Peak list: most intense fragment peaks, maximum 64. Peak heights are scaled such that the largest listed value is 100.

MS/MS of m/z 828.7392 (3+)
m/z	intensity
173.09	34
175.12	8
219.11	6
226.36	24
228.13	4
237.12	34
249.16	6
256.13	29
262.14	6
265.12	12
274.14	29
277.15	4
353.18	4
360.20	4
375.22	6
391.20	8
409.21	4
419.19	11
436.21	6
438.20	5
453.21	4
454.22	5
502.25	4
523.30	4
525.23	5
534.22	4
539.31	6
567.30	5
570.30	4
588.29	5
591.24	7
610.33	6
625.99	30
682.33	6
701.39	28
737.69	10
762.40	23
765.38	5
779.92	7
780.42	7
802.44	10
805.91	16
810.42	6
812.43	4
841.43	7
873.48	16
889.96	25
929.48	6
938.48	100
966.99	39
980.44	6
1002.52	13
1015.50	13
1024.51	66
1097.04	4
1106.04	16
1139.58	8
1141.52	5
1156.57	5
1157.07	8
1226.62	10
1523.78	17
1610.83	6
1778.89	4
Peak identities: {"175.12": "y1", "701.39": "y6", "802.44": "y7", "873.48": "y8", "1002.52": "y9", "1139.58": "y10", "570.30": "y10++", "1226.62": "y11", "1523.78": "y14", "762.40": "y14++", "1610.83": "y15", "805.91": "y15++", "841.43": "y16++", "1778.89": "y17", "889.96": "y17++", "938.48": "y18++", "966.99": "y19++", "1024.51": "y20++", "1106.04": "y21++", "737.69": "y21+++", "1156.57": "y22++", "173.09": "b2", "274.14": "b3", "929.48": "y18-H2O++", "1015.50": "y20-H2O++", "1097.04": "y21-H2O++", "256.13": "b3-H2O", "419.19": "b4-H2O", "534.22": "b5-H2O", "591.24": "b6-H2O", "237.12": "TY-CO internal", "265.12": "TY internal", "353.18": "PPAS internal", "1157.07": "y22++ isotope"}
Hits:
#1 TATYN(+0.98)GPPASPSLSHEATPLSQTR (prob. 0.99)
Chemical formula: C106H166N30O39
Calculated mass: 2483.1928 Da
Precursor error: +1.2 ppm
Share of listed intensity explained: 76%
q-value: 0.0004
Protein: MAP/microtubule affinity-regulating kinase 3 (MARK3, P27448)

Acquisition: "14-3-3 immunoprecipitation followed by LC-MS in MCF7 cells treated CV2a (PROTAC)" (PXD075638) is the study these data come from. The origin of the sample is Homo sapiens. The sample: strain: MCF7; material: cells; extract: pan-14-3-3 immunoprecipitation. Cleaved with trypsin. The spectra come from Orbitrap Exploris 480, and fragmentation was by HCD.